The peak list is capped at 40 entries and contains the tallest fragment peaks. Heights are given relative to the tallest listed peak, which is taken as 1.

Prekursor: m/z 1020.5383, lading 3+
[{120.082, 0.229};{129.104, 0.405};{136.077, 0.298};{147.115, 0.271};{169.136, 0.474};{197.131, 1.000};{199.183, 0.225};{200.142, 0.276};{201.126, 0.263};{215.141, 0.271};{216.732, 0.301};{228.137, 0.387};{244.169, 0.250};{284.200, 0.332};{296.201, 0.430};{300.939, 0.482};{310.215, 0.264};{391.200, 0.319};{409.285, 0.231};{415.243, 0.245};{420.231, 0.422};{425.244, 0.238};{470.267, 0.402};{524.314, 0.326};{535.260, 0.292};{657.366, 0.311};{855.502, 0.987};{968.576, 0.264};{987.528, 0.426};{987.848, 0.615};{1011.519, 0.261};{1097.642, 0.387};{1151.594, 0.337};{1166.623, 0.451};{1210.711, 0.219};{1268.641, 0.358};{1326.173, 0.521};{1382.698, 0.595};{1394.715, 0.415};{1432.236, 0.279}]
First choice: VPVIDGSVTELTATLEKEVTVDEVN(+0.98)AAMK
Confidence: 0.90
Alternative assignments: none
Calculated monoisotopic mass: 3058.5632 Da
Intensity explained: 41%
Backbone bonds with an ion: 7 of 28
Observed mass: 3058.593 Da
Ions assigned: 129.104 is y1-H2O, 147.115 is y1, 169.136 is a2, 197.131 is b2, 296.201 is b3, 310.215 is internal PVI, 409.285 is b4, 420.231 is y4, 425.244 is internal PVID, 524.314 is b5, 535.260 is y5, 1268.641 is y24 2+, 1326.173 is y25 2+, 1382.698 is y26 2+, 1432.236 is y27 2+

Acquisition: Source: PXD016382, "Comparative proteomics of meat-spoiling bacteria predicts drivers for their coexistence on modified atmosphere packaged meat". Sample conditions: material: bacterial cells; medium: meat simulation medium; time: exponential growth phase. Enzyme: trypsin. The peptide ions were fragmented by HCD; the mass spectrometer was Q Exactive HF-X.